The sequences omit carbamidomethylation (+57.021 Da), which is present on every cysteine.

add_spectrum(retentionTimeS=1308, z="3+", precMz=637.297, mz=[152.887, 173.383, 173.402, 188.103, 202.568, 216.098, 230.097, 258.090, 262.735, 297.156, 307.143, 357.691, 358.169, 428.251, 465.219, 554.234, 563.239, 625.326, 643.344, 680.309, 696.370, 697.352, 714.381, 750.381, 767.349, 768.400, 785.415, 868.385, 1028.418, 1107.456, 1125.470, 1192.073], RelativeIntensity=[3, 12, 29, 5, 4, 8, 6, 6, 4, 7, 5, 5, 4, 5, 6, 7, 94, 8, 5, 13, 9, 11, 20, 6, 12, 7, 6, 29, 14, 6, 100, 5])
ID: NTVITNAAPCTSSQASCK
Match probability: 99%
Calculated monoisotopic mass: 1908.8670 Da | Matched intensity: 80% | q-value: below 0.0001 | Taxon: Ferrimicrobium acidiphilum | Observed mass: 1908.869 Da | Order not shown by the fragments: N1-T2, V3-I4, T5-N6, T11-S12, S13-Q14, A15-S16, C17-K18
Assignments: 188.103 a2, 216.098 b2, 230.097 int. PC-CO, 258.090 int. PC, 297.156 b3-H2O, 307.143 y2, 428.251 b4, 465.219 y4, 554.234 y10-H2O^2, 563.239 y10^2, 625.326 b6-H2O, 643.344 b6, 680.309 y6, 696.370 b7-H2O, 697.352 b7-NH3, 714.381 b7, 785.415 b8, 868.385 y8, 1028.418 y9, 1107.456 y10-H2O, 1125.470 y10

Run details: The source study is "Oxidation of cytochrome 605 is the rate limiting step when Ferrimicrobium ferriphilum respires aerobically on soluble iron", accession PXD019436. Organism(s): Ferrimicrobium acidiphilum DSM 19497. Proteins were subjected to digestion with trypsin. Tandem mass spectra were obtained on Orbitrap Fusion by means of HCD fragmentation.